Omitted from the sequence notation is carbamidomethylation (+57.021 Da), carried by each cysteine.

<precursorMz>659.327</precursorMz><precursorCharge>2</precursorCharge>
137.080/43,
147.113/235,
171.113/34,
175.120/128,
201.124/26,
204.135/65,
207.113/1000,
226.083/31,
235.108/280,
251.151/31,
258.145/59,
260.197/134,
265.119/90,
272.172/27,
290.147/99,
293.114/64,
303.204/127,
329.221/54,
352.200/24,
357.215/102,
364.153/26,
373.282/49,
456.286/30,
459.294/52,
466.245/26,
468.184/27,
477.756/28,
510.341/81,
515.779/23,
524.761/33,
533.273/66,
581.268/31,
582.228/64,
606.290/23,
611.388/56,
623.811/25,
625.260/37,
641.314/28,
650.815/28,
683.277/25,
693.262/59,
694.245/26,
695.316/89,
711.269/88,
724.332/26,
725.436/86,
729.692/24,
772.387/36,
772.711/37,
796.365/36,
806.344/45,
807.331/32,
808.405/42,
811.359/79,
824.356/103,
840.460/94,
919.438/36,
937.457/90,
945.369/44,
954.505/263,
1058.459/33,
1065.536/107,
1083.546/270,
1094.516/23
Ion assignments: 147.113: y1 | 260.197: y2 | 373.282: y3 | 510.341: y4 | 611.388: y5 | 725.436: y6 | 840.460: y7 | 954.505: y8 | 477.756: y8++ | 1083.546: y9 | 623.811: y10++ | 235.108: b2 | 364.153: b3 | 945.369: b8 | 1058.459: b9 | 1065.536: y9-H2O | 533.273: y9-H2O++ | 207.113: a2 | 650.815: p-NH3++ | 251.151: int. HI | 265.119: int. YE-CO | 293.114: int. YE | 352.200: int. THI | 466.245: int. NTHI | 468.184: int. DNTH
Top candidate: AYENDNTHILK
ID confidence: 99%
Mods: none | Bond coverage: 10 of 10 | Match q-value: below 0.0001 | Species: Bombyx mori | Precursor neutral mass: 1316.639 Da

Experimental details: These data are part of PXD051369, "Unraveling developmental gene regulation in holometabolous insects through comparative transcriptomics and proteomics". Sample species: Bombyx mori. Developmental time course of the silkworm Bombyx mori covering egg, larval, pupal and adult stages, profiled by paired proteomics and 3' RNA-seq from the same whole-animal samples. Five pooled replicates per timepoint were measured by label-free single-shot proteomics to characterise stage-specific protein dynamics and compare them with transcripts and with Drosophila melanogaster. Sample details: material: whole animal; time: pupa, day 3 post-pupation; stage: pupa. Cleaved with trypsin. Which instrument and fragmentation? Orbitrap Exploris 480 and HCD.